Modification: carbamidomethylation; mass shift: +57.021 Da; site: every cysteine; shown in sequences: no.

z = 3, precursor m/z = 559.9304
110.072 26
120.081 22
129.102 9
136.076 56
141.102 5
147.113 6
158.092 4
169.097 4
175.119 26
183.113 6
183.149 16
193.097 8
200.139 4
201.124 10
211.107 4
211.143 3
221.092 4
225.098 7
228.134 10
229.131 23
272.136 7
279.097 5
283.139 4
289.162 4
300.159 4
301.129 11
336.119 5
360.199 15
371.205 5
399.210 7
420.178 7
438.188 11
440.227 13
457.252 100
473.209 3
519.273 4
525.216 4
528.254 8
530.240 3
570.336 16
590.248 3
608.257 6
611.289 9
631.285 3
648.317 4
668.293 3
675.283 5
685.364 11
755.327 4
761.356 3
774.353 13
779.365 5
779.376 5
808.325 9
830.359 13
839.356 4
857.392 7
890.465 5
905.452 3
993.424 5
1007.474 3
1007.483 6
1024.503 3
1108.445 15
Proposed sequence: YHHSTFGYDIPANR, probability 0.99
Elemental formula: C76H104N22O22 | Calculated monoisotopic mass: 1676.7696 Da | Matched intensity: 73% | Bond coverage: 11 of 13 | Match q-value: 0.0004
Ion assignments: y1 at 175.119, y2 at 289.162, y3 at 360.199, y4 at 457.252, y4 2+ at 229.131, y5 at 570.336, y6 at 685.364, y8 at 905.452, b2 at 301.129, b3 at 438.188, b4 at 525.216, b7 at 830.359, b8 at 993.424, b9 at 1108.445, y1-NH3 at 158.092, y2-NH3 at 272.136, y4-NH3 at 440.227, b3-H2O at 420.178, b5-H2O at 608.257, b6-H2O at 755.327, int. PA-CO at 141.102, int. PA at 169.097, int. IP-CO at 183.149, int. GY-CO at 193.097, int. IP at 211.143, int. GY at 221.092, int. HS at 225.098, int. YD at 279.097, int. PAN at 283.139, int. GYD at 336.119, imm(H) at 110.072, imm(F) at 120.081, imm(Y) at 136.076

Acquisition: The study's record names Spodoptera frugiperda and Trichoplusia ni. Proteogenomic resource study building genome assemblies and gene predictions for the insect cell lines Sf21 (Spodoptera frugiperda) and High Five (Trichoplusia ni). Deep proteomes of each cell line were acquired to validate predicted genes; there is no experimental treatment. Sample details: strain: Sf21; material: cells; extract: tryptic peptides, high pH reversed-phase prefractionated; method: MaxQuant Andromeda peak list, HCD FTMS. The protease here was trypsin. Where isotope peaks gave a fragment's charge, it was converted to its singly charged m/z.